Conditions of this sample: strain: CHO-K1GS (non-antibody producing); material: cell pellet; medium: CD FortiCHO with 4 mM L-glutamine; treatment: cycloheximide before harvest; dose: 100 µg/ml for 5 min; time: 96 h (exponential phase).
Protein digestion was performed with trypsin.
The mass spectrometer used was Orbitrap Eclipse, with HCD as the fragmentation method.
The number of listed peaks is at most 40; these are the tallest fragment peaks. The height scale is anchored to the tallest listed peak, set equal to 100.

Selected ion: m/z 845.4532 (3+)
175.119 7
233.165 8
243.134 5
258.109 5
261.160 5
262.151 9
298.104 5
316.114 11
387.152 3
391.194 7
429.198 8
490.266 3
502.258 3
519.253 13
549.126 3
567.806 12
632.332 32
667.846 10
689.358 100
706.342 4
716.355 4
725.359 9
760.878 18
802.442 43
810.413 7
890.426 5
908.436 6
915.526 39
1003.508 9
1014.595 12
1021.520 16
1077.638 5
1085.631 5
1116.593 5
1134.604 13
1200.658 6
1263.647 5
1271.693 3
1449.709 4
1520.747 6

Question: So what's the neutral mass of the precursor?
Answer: 2533.338 Da, from (m/z − 1.00728) × 3.

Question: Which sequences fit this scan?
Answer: FLGATTDTTLLEADAVLLGLQESR, probability 99%

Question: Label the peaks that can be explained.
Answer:
mz,ion
175.12,y(1)
233.17,a(2)
243.13,int. LE
258.11,int. QE
261.16,b(2)
262.15,y(2)
298.10,int. EAD-18
316.11,int. EAD
387.15,int. EADA
391.19,y(3)
429.20,int. LEAD
490.27,b(5)
519.25,y(4)
632.33,y(5)
689.36,y(6)
706.34,b(7)
802.44,y(7)
890.43,b(9)-18
908.44,b(9)
915.53,y(8)
1003.51,b(10)-18
1014.60,y(9)
1021.52,b(10)
1085.63,y(10)
1116.59,b(11)-18
1134.60,b(11)
1200.66,y(11)
1263.65,b(12)
1271.69,y(12)
1449.71,b(14)
1520.75,b(15)

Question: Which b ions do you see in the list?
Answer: b2, b5, b7, b9, b10, b11, b12, b14 and b15.

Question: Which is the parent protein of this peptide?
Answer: 28S ribosomal protein S28, mitochondrial isoform X2 (Mrps28, A0A8C2MIG0), residues 152 to 175.

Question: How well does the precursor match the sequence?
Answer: The m/z calculates to 845.4498, so the error is +4.0 ppm.